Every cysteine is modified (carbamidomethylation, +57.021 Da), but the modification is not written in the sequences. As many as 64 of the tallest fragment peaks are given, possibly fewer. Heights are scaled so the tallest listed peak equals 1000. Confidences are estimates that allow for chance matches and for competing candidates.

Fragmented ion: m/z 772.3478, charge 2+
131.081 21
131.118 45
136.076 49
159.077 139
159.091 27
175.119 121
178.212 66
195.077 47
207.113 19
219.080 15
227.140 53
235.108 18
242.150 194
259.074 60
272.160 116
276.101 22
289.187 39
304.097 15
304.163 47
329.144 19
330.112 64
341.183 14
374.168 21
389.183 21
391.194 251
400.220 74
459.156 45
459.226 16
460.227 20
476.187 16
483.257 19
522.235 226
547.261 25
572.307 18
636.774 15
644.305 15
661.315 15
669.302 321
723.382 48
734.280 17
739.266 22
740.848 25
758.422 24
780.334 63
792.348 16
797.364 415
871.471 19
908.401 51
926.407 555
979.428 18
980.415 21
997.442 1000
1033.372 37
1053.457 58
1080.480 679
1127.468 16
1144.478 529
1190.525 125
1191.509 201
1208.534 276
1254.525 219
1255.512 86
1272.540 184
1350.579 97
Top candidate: SALQM(ox)AEQFMSER
Match confidence: 99%
Alternatives: n/a
Modified residues: oxidation on M5
Monoisotopic mass: 1542.6807 Da
Mass error: +0.2 ppm
Explained intensity: 81%
Bond coverage: 11 of 12
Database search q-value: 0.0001
From protein: N-alpha-acetyltransferase 16, NatA auxiliary subunit-like (LOC113500220, A0A7E5W959)
Position in protein: 162-174
Peak annotations: 131.081 = a2, 159.077 = b2, 175.119 = y1, 219.080 = int M(ox)A, 242.150 = int LQ, 272.160 = b3, 276.101 = int QM(ox), 304.163 = y2, 329.144 = int AEQ, 374.168 = y3-NH3, 389.183 = int LQM(ox), 391.194 = y3, 400.220 = b4, 483.257 = b5-CH4SO, 522.235 = y4, 547.261 = b5, 636.774 = y10²⁺, 669.302 = y5, 780.334 = y6-NH3, 797.364 = y6, 908.401 = y7-H2O, 926.407 = y7, 979.428 = y8-H2O, 980.415 = y8-NH3, 997.442 = y8, 1080.480 = y9-CH4SO, 1144.478 = y9, 1208.534 = y10-CH4SO, 1254.525 = y10-H2O, 1255.512 = y10-NH3, 1272.540 = y10

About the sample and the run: The study covers Spodoptera frugiperda and Trichoplusia ni. Recorded for this sample: strain: High Five; material: cells; extract: tryptic peptides, high pH reversed-phase prefractionated; method: MaxQuant Andromeda peak list, HCD FTMS. Protease: trypsin. Processing: isotope clusters collapsed and converted to charge 1; other peaks left as measured.